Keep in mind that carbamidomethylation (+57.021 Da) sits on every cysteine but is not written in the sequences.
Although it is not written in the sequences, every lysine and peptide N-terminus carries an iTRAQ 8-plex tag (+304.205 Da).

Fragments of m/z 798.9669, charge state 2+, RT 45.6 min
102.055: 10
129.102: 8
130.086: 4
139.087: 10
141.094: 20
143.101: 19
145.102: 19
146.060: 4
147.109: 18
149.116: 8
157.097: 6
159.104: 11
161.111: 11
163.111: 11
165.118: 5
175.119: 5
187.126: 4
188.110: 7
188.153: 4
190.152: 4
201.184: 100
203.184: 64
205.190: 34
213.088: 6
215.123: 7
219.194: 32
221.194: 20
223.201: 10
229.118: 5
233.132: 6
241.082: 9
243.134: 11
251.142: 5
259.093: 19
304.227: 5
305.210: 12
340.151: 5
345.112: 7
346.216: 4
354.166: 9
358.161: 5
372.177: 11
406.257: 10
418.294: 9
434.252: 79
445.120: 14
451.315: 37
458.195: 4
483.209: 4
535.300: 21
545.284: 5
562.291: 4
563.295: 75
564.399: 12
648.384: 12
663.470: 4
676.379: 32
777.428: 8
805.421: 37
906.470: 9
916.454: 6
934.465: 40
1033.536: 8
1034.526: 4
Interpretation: EELEEVIK
Conf.: weak, 50%
Competing matches: EEIEEVLK - weak, 50%
These differ only by I and L, which have the same mass.
Neutral mass: 1595.919 Da
Matched peaks (best match):
102.055 → imm(E)
305.210 → intact tag
340.151 → int. EEV-H2O
354.166 → int. ELE-H2O
358.161 → int. EEV
372.177 → int. ELE
406.257 → a1
434.252 → b1
451.315 → y1
535.300 → a2
545.284 → b2-H2O
563.295 → b2
564.399 → y2
648.384 → a3
663.470 → y3
676.379 → b3
777.428 → a4
805.421 → b4
906.470 → a5
916.454 → b5-H2O
934.465 → b5
1033.536 → b6
1034.526 → b6 M+1

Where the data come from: The sample material stems from Rattus rattus. Digestion: trypsin. Spectra were recorded on LTQ Orbitrap Velos using HCD fragmentation.